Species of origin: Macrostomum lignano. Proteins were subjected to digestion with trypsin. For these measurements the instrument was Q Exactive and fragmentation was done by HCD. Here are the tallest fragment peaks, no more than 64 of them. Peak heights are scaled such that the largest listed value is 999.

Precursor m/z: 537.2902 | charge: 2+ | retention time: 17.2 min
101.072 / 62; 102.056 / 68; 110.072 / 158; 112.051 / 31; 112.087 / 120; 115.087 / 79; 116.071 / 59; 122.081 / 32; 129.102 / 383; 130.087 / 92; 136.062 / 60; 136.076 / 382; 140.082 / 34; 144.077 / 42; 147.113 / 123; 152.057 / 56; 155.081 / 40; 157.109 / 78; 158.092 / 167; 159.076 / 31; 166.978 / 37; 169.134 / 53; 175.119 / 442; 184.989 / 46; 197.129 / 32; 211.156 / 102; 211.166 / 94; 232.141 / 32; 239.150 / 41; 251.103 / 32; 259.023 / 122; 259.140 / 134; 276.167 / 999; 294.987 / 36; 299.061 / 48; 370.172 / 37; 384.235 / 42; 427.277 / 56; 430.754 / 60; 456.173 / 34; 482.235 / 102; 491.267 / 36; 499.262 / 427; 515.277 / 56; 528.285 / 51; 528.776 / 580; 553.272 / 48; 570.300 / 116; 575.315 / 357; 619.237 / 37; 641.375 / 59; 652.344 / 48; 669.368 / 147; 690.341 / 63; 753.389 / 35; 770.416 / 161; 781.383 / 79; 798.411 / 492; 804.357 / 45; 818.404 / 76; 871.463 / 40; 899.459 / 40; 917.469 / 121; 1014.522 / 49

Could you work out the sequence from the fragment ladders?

The precursor m/z of 537.2902 at charge 2+ translates to a neutral mass of 1072.566 Da.

Here is the y series, read from the C-terminus and starting from water plus a proton (19.018):
y1 175.119: +156.101 = R
y2 276.167: +101.048 = T
y? 575.315: +299.148 = possibly L/I + W
y? 690.341: +115.026 = D
y? 818.404: +128.063 = Q
y? 917.469: +99.065 = V
Last y ion to whole peptide (MH+): 156.10 = R

For the b series, read from the N-terminus and start from a proton (1.007):
b? 384.235: +383.228 = unidentified residues
b? 499.262: +115.027 = D
b? 570.300: +71.038 = A
b? 669.368: +99.068 = V
b? 798.411: +129.043 = E
b? 899.459: +101.048 = T
Gap between the last b ion and the whole peptide (MH+, less water): 156.10 = R

Answer: the peptide is RVQDAVETR, with calculated mass 1072.563 Da.

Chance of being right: 99%
What each peak is: y1 175.119, y2 276.167, y5 575.315, y6 690.341, y7 818.404, y8 917.469, b3 384.235, b4 499.262, b5 570.300, b6 669.368, b7 798.411, b8 899.459, y1-H2O 157.109, y1-NH3 158.092, y2-NH3 259.140, b2-NH3 239.150, b4-NH3 482.235, b5-NH3 553.272, b6-NH3 652.344, b7-NH3 781.383, a6 641.375, a7 770.416, a8 871.463, p-H2O²⁺ 528.285, p-NH3²⁺ 528.776, immonium Q 101.072, immonium E 102.056, immonium R-NH3 112.087